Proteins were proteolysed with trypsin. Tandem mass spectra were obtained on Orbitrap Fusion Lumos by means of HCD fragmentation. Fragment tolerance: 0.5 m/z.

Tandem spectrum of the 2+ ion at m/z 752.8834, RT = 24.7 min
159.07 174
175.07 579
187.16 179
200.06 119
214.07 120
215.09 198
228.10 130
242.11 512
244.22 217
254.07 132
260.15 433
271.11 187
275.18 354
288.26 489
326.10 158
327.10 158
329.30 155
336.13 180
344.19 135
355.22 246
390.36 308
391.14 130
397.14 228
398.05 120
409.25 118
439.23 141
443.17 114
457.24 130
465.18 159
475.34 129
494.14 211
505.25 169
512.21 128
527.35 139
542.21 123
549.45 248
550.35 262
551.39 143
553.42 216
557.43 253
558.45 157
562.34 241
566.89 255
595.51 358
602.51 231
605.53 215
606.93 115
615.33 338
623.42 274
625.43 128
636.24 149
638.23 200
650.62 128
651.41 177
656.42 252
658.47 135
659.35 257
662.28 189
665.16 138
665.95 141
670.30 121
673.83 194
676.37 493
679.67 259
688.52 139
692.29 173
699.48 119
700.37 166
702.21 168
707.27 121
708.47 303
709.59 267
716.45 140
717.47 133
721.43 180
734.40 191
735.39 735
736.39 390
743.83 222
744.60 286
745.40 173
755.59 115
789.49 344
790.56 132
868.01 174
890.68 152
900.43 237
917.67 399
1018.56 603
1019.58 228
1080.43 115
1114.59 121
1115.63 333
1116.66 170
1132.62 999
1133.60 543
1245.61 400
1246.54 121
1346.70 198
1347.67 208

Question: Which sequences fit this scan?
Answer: SATLNTQLNGDDKK
ID confidence: 99%
Competing matches: none close

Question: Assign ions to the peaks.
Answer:
m/z 159.07: b2
m/z 242.11: b3-H2O
m/z 260.15: b3
m/z 275.18: y2
m/z 355.22: b4-H2O
m/z 390.36: y3
m/z 505.25: y4
m/z 562.34: y5
m/z 566.89: y10++
m/z 623.42: y11++
m/z 659.35: y6-NH3
m/z 676.37: y6
m/z 716.45: b7
m/z 743.83: parent-H2O++
m/z 789.49: y7
m/z 790.56: y7 isotope
m/z 917.67: y8
m/z 1018.56: y9
m/z 1019.58: y9 isotope
m/z 1114.59: y10-H2O
m/z 1115.63: b11
m/z 1116.66: b11 isotope
m/z 1132.62: y10
m/z 1133.60: y10 isotope
m/z 1245.61: y11
m/z 1246.54: y11 isotope
m/z 1346.70: y12
m/z 1347.67: y12 isotope

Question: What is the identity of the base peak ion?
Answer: At m/z 1132.62 the ion is y10, which denotes the last 10 residues (NTQLNGDDKK), charge 1+.